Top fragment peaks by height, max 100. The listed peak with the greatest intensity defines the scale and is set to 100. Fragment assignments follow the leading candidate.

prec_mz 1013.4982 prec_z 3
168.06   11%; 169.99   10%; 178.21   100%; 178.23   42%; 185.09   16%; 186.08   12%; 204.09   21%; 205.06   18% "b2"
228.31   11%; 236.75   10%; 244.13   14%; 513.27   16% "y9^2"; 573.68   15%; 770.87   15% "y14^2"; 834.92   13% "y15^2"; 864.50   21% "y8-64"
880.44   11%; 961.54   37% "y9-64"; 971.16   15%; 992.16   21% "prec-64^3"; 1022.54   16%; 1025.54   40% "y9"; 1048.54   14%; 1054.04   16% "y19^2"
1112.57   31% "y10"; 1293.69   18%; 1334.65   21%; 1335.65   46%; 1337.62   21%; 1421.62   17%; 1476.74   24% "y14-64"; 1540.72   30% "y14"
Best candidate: GM[Oxidation]ADQDGLKPIIDKPSEDSPPLEM[Oxidation]LGPR - about even
Measured neutral mass: 3037.473 Da

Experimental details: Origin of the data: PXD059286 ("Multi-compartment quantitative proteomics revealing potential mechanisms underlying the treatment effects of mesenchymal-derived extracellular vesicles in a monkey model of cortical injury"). Biological source: Macaca mulatta. The sample: material: depleted plasma; health: cortical injury of primary motor cortex; time: 14 days after injury (before second infusion). Digestion was done with trypsin. The instrument was Orbitrap Fusion Lumos, and the fragmentation method was HCD.